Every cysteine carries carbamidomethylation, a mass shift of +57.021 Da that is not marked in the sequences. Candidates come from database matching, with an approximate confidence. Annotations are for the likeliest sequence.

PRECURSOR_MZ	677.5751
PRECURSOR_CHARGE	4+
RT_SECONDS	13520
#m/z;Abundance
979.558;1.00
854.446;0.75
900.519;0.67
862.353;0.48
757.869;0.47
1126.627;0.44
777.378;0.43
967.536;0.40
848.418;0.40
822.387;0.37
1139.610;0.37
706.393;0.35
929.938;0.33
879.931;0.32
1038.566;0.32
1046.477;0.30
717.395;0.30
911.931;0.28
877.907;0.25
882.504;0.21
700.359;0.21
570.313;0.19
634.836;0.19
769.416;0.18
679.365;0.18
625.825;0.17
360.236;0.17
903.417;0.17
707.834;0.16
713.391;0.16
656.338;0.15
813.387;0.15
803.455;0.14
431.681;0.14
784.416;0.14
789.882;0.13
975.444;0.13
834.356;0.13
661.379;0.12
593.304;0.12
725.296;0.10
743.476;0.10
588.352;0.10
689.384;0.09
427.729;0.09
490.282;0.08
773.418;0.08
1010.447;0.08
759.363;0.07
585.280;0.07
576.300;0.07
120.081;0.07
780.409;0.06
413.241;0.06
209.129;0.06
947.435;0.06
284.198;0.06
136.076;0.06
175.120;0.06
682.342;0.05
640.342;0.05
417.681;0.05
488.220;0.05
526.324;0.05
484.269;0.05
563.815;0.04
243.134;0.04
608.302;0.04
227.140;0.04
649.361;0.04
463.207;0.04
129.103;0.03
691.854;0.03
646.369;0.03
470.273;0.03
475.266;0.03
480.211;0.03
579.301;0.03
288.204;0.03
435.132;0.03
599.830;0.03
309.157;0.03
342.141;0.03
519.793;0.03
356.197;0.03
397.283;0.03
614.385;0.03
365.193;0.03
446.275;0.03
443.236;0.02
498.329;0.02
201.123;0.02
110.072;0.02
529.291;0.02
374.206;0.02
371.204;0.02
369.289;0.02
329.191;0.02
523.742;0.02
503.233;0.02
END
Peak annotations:
- 175.120: y1
- 360.236: y3
- 475.266: y4
- 588.352: y5
- 717.395: y6
- 854.446: y7
- 427.729: y7²⁺
- 967.536: y8
- 484.269: y8²⁺
- 1038.566: y9
- 519.793: y9²⁺
- 1139.610: y10
- 570.313: y10²⁺
- 634.836: y11²⁺
- 700.359: y12²⁺
- 757.869: y13²⁺
- 822.387: y14²⁺
- 929.938: y16²⁺
- 284.198: b3
- 397.283: b4
- 526.324: b5
- 689.384: b6
- 625.825: y11-H2O²⁺
- 813.387: y14-H2O²⁺
- 877.907: y15-NH3²⁺
- 1046.477: b9-H2O
- 369.289: a4
- 498.329: a5
- 413.241: int GIIE
- 110.072: imm H
- 136.076: imm Y
Call: IGIIEYCSQEDMETALHELDGKR (99%)
Elemental formula: C114H183N31O41S2
Monoisotopic mass: 2706.2629 Da
Precursor mass error: +3.1 ppm
Bond coverage: 18 of 22
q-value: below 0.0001
Source protein: RNA binding protein, putative (BN1205_041250, B9QR13)
Order taken from the database: I1-I3, S8-Q9, G21-K22

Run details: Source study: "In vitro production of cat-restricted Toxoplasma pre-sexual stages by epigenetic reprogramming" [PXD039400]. The study covers Homo sapiens and Toxoplasma gondii RH. The study tests whether the transcription factors AP2XII-1 and AP2XI-2 repress merozoite genes in Toxoplasma tachyzoites. Human fibroblasts were infected with an RH strain in which both factors carry auxin-inducible degrons. The cells were treated with indole-3-acetic acid for 24, 32 or 48 h or mock-treated, and whole-proteome changes were measured in three biological replicates per condition. The sample: strain: RH AP2XII-1 mAID / AP2XI-2 mAID; material: infected human foreskin fibroblast cells; genotype: AP2XII-1 and AP2XI-2 conditional double knockdown (auxin-inducible degron); treatment: indole-3-acetic acid (AP2 depletion); time: 48 h; medium: DMEM with 10% fetal bovine serum. The protease used was trypsin. Data acquired on Q Exactive HF.